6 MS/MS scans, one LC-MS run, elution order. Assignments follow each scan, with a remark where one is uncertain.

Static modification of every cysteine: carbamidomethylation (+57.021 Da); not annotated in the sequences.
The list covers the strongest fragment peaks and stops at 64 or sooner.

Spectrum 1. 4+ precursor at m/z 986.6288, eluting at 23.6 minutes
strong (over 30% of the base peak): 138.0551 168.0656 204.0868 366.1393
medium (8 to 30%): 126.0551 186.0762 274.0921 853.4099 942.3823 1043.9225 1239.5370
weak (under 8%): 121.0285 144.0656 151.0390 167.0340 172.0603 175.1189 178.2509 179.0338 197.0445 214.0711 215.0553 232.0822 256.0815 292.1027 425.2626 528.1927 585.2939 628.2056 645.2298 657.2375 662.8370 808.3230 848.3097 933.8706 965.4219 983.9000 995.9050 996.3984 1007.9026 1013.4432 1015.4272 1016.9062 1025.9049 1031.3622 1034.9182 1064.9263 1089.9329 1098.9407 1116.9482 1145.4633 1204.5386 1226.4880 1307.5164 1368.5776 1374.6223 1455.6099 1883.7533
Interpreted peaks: 175.12 is y(1)+ +R | 425.26 is y(3)+ +HL | 585.29 is y(4)+ +C | 853.41 is y(7)+ +PGN | 1013.44 is y(8)+ +C | 1239.54 is y(10)+ +PE | 1368.58 is y(11)+ +E | 1455.61 is y(12)+ +S | 808.32 is y(13)++ +C | 645.23 is b(6)+ | 1031.36 is b(9)+ +PEC | 628.21 is b(6)-NH3+ | 138.06 is oxonium HexNAc fragment | 144.07 is oxonium HexNAc fragment | 168.07 is oxonium HexNAc-2H2O | 186.08 is oxonium HexNAc-H2O | 204.09 is oxonium HexNAc | 274.09 is oxonium NeuAc-H2O | 292.10 is oxonium NeuAc | 366.14 is oxonium HexHexNAc | 528.19 is oxonium Hex2HexNAc | 657.24 is oxonium HexHexNAcNeuAc | 942.38 is Y0++ | 1043.92 is Y1++ | 1116.95 is Y1+Fuc++ | 1145.46 is Y2++ | 1226.49 is Y3++ | 1307.52 is Y4++ | 1883.75 is Y0+
Possible sequences:
* GPN[Glycan:HexNAc4Hex5Fuc1NeuAc1]CSEPECPGNCHLR - 0.90
Modifications: an N-glycan of composition HexNAc4Hex5Fuc1NeuAc1 on N3 | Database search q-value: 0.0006 | Residues whose order the peaks leave open: G1-N3, P7-E8, P10-N12, H14-L15

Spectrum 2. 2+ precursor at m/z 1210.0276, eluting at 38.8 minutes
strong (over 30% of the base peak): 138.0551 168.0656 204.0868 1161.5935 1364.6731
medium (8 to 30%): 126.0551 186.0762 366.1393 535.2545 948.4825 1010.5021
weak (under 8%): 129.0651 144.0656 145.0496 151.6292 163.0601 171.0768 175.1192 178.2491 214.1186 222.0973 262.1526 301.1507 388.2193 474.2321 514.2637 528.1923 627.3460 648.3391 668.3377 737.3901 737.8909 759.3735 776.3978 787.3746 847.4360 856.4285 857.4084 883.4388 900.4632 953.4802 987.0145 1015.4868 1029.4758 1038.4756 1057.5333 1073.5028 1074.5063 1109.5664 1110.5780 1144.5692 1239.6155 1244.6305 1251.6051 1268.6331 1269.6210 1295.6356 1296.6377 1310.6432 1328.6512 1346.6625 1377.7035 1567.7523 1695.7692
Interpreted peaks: 535.25 is y(4)+ | 648.34 is y(5)+ +I | 776.40 is y(6)+ +Q | 847.44 is y(7)+ +A | 948.48 is y(8)+ +T | 214.12 is b(2)+ +NV | 514.26 is b(5)+ +TAQ | 627.35 is b(6)+ +I | 787.37 is b(7)+ +C | 900.46 is b(8)+ +I | 1015.49 is b(9)+ +D | 759.37 is y(6)-NH3+ | 883.44 is b(8)-NH3+ | 138.06 is oxonium HexNAc fragment | 144.07 is oxonium HexNAc fragment | 168.07 is oxonium HexNAc-2H2O | 186.08 is oxonium HexNAc-H2O | 204.09 is oxonium HexNAc | 366.14 is oxonium HexHexNAc | 528.19 is oxonium Hex2HexNAc | 1161.59 is Y0+ | 1364.67 is Y1+ | 1567.75 is Y2+ | 301.15 is internal TAQ
Possible sequences:
* N[Glycan:HexNAc3Hex4]VTAQICIDK - 0.90
Modifications: an N-glycan of composition HexNAc3Hex4 on N1 | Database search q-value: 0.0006 | Residues whose order the peaks leave open: N1-V2

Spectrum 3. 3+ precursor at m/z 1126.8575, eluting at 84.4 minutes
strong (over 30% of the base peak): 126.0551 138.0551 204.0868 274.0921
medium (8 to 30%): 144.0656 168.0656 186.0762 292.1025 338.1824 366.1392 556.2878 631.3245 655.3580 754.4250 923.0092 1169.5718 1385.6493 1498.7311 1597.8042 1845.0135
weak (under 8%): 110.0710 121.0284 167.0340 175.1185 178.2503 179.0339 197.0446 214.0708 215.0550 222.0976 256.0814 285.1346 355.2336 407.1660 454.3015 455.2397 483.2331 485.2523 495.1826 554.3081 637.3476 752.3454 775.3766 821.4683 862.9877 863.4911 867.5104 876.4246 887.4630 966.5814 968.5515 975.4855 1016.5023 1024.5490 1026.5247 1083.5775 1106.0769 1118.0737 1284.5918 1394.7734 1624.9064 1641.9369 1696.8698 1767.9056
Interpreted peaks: 355.23 is b(3)+ +LLQ | 454.30 is b(4)+ +V | 966.58 is b(8)+ | 1394.77 is b(12)+ | 455.24 is y(8)-NH3++ | 138.06 is oxonium HexNAc fragment | 144.07 is oxonium HexNAc fragment | 168.07 is oxonium HexNAc-2H2O | 186.08 is oxonium HexNAc-H2O | 204.09 is oxonium HexNAc | 366.14 is oxonium HexHexNAc | 821.47 is Y0++ | 923.01 is Y1++ | 1024.55 is Y2++ | 1641.94 is Y0+ | 1845.01 is Y1+ | 338.18 is internal LHS | 110.07 is immonium H
Possible sequences:
* LLQVVYLHSNNITK with an N-glycan of about 1737 Da, composition not settled - 0.90

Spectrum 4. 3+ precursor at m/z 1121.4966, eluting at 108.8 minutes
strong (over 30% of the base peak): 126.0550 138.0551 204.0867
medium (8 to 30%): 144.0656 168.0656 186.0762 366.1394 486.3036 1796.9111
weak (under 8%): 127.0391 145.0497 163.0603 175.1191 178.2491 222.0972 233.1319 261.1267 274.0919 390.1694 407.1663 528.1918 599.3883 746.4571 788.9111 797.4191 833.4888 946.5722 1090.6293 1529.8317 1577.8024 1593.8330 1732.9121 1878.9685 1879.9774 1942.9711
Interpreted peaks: 175.12 is y(1)+ +R | 486.30 is y(4)+ +PTL | 599.39 is y(5)+ +L | 746.46 is y(6)+ +F | 833.49 is y(7)+ +S | 946.57 is y(8)+ +L | 1090.63 is y(10)+ +GS | 261.13 is b(2)+ +M[Oxidation]I | 390.17 is b(3)+ +E | 233.13 is a(2)+ | 138.06 is oxonium HexNAc fragment | 144.07 is oxonium HexNAc fragment | 168.07 is oxonium HexNAc-2H2O | 186.08 is oxonium HexNAc-H2O | 204.09 is oxonium HexNAc | 366.14 is oxonium HexHexNAc | 528.19 is oxonium Hex2HexNAc | 797.42 is Y0++ | 1593.83 is Y0+ | 1796.91 is Y1+ | 1942.97 is Y1+Fuc+
Possible sequences:
* M[Oxidation]IEN[Glycan:HexNAc4Hex5Fuc1]GSLSFLPTLR - 0.90
Modifications: oxidation on M1 and an N-glycan of composition HexNAc4Hex5Fuc1 on N4 | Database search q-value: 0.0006 | Residues whose order the peaks leave open: M1-I2, G5-S6, P11-L13

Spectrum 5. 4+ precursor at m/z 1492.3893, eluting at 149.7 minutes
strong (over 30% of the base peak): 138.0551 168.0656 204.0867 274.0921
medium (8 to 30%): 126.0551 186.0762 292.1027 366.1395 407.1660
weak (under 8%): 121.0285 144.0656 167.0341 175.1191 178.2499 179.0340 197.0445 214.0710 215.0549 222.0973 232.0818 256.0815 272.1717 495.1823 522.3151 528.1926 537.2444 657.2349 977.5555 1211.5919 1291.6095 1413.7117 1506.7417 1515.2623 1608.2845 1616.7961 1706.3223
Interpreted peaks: none made
Possible sequences: no confident match

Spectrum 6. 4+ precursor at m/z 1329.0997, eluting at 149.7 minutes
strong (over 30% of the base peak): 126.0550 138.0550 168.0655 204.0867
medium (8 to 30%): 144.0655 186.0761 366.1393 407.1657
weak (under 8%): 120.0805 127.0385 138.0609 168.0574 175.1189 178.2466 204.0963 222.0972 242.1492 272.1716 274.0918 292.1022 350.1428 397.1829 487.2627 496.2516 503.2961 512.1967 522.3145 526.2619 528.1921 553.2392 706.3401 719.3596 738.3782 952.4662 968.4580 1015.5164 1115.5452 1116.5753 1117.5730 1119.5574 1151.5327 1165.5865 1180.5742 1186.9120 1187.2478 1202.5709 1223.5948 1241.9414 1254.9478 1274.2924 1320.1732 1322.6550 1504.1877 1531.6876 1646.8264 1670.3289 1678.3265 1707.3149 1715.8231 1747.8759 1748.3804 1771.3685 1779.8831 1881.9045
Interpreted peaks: none made
Possible sequences: no confident match

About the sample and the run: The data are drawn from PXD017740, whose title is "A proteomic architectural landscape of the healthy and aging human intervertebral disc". Source species: Homo sapiens. Conditions of this sample: material: intervertebral disc; extract: 4M guanidine hydrochloride extract, tryptic peptides; fraction: high pH reversed-phase fraction 2. The peptides result from digestion with trypsin. Instrument and fragmentation method: Orbitrap Fusion Lumos, HCD.